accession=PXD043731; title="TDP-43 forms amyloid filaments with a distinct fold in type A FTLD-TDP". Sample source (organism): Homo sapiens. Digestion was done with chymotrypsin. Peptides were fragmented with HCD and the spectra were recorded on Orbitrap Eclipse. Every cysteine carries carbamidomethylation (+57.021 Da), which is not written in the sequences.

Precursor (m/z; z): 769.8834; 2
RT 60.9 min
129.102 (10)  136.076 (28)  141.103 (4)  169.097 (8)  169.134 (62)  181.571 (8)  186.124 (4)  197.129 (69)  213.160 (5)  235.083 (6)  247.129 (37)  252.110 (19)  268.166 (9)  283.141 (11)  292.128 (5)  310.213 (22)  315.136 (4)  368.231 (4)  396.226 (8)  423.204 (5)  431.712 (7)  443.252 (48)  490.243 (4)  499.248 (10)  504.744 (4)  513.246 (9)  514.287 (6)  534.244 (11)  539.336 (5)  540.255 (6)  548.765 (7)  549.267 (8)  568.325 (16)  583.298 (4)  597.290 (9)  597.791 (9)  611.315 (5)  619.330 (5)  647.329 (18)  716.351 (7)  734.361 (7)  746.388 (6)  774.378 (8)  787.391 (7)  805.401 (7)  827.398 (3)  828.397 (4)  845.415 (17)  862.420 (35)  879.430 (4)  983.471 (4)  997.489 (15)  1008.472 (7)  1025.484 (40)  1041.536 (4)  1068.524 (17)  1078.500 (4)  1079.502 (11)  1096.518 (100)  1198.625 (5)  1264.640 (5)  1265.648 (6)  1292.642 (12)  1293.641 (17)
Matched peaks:
247.129	y2
443.252	y4
514.287	y5
252.110	b2
534.244	b5
647.329	b6
734.361	b7
805.401	b8
862.420	b9
431.712	b9^2+
1025.484	b10
513.246	b10^2+
1096.518	b11
548.765	b11^2+
597.290	b12^2+
1292.642	b13
235.083	b2-NH3
716.351	b7-H2O
787.391	b8-H2O
423.204	b9-NH3^2+
1079.502	b11-NH3
540.255	b11-NH3^2+
619.330	a6
997.489	a10
1068.524	a11
141.103	int(AP-CO)
169.097	int(AP)
169.134	int(PV-CO)
197.129	int(PV)
213.160	int(VL)
268.166	int(APV)
283.141	int(PGQ)
292.128	int(AGY)
310.213	int(PVL)
396.226	int(PGQI)
136.076	immonium Y
549.267	b11^2+ M+1
597.791	b12^2+ M+1
1293.641	b13 M+1
Candidates:
  NHPGQISAGYAPVLD - 0.99
PTMs: none | Theoretical neutral mass: 1537.7525 Da | Precursor mass error: -0.2 ppm | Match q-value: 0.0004 | Neutral mass: 1537.752 Da | Specificity: one end was not made by the enzyme | Order not fixed by the main ion series: N1-H2, P3-Q5, L14-D15